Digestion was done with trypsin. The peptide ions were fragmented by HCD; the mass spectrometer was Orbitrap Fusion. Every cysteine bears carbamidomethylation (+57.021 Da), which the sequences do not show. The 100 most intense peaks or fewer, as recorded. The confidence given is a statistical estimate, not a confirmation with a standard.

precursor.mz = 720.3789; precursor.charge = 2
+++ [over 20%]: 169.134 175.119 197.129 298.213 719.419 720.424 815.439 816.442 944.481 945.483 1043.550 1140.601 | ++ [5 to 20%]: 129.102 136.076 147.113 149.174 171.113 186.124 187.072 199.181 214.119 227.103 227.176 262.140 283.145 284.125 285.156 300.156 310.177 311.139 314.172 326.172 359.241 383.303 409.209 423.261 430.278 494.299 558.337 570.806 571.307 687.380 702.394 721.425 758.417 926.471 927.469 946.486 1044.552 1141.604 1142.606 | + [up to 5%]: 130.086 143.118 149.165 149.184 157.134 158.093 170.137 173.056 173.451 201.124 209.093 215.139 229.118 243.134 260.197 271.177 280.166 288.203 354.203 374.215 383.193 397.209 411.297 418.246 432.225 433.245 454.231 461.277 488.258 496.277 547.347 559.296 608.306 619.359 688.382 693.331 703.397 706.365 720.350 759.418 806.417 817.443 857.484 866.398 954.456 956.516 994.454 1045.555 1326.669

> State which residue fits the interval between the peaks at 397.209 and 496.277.
The step is 99.068; valine (V) has residue mass 99.068 and matches it.

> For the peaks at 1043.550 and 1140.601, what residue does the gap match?
Here the gap is 97.051, a match for proline (P) with its residue mass of 97.053.

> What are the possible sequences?
LGEPVEGAEQAAIR
How sure: 99%

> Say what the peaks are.
| m/z | ion |
|---|---|
| 175.119 | y1 |
| 288.203 | y2 |
| 359.241 | y3 |
| 430.278 | y4 |
| 558.337 | y5 |
| 687.380 | y6 |
| 758.417 | y7 |
| 815.439 | y8 |
| 944.481 | y9 |
| 1043.550 | y10 |
| 1140.601 | y11 |
| 570.806 | y11++ |
| 1326.669 | y13 |
| 171.113 | b2 |
| 300.156 | b3 |
| 397.209 | b4 |
| 496.277 | b5 |
| 158.093 | y1-NH3 |
| 271.177 | y2-NH3 |
| 926.471 | y9-H2O |
| 143.118 | a2 |
| 169.134 | int. PV-CO |
| 187.072 | int. GE |
| 197.129 | int. PV |
| 201.124 | int. VE-CO |
| 209.093 | int. EP-H2O |
| 227.103 | int. EP |
| 229.118 | int. VE |
| 284.125 | int. GEP |
| 326.172 | int. EPV |
| 383.193 | int. GEPV |
| 454.231 | int. PVEGA |
| 170.137 | int. PV-CO isotope |
| 571.307 | y11++ isotope |
| 688.382 | y6 isotope |
| 759.418 | y7 isotope |
| 816.442 | y8 isotope |
| 817.443 | y8 2nd isotope |
| 927.469 | y9-H2O isotope |
| 945.483 | y9 isotope |
| 946.486 | y9 2nd isotope |
| 1044.552 | y10 isotope |
| 1045.555 | y10 2nd isotope |
| 1141.604 | y11 isotope |
| 1142.606 | y11 2nd isotope |

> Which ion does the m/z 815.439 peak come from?
The ion at m/z 815.439 is y8, corresponding to the last 8 residues (GAEQAAIR), charge 1+.